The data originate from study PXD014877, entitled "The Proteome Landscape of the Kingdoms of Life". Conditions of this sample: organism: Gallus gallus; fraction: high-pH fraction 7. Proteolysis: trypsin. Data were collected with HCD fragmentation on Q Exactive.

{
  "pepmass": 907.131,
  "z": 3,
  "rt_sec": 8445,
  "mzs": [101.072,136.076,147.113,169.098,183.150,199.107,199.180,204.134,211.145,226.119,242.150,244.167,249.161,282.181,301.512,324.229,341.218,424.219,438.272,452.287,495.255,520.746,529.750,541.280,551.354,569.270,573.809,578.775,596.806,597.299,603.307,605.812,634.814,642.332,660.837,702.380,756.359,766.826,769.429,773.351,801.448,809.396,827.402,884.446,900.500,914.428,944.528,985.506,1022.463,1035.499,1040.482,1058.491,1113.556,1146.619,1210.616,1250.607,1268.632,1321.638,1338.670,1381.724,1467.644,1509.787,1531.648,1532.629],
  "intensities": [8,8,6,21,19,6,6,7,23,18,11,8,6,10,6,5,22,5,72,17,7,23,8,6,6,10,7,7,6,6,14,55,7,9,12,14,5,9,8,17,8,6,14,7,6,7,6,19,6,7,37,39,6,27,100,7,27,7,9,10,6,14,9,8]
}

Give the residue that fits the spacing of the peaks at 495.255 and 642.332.
The gap is 147.077, which matches phenylalanine (F), residue mass 147.068.

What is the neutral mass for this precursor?
Neutral mass = 3 × (m/z − 1.00728) = 2718.371 Da.

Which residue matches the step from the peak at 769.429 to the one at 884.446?
The spacing comes out at 115.017. That corresponds to aspartate (D), residue mass 115.027.

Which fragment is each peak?
147.113 [y_1 +K]; 244.167 [y_2 +P]; 341.218 [y_3 +P]; 438.272 [y_4 +P]; 551.354 [y_5 +L]; 769.429 [y_7 +AM(ox)]; 884.446 [y_8 +D]; 985.506 [y_9 +T]; 1113.556 [y_10 +Q]; 1210.616 [y_11 +P]; 605.812 [y_11 2+]; 1338.670 [y_12 +Q]; 199.107 [b_2 +TP]; 424.219 [b_4 +PQ]; 495.255 [b_5 +A]; 642.332 [b_6 +F]; 756.359 [b_8 +GG]; 827.402 [b_9 +A]; 914.428 [b_10 +S]; 1058.491 [b_12 +GS]; 1268.632 [b_14 +PL]; 1381.724 [b_15 +L]; 1509.787 [b_16 +Q]; 1146.619 [y_11-CH4SO]; 573.809 [y_11-CH4SO 2+]; 596.806 [y_11-H2O 2+]; 597.299 [y_11-NH3 2+]; 1321.638 [y_12-NH3]; 660.837 [y_12-H2O 2+]; 809.396 [b_9-H2O]; 1040.482 [b_12-H2O]; 1250.607 [b_14-H2O]; 183.150 [internal PL-CO]; 211.145 [internal PL]; 226.119 [internal PQ]; 242.150 [internal LQ]; 324.229 [internal PLL]; 452.287 [internal PLLQ]; 541.280 [internal PPQAF]; 101.072 [immonium Q]

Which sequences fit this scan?
TPPQAFGGASGSPLLQPQTDAM(ox)LPPPK
Posterior probability: 0.98
Lower-ranked matches: n/a

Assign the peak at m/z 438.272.
The peak at m/z 438.272 is assigned to y_4, which represents the last 4 residues (PPPK), charge 1+.

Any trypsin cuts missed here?
Missed cleavages: none.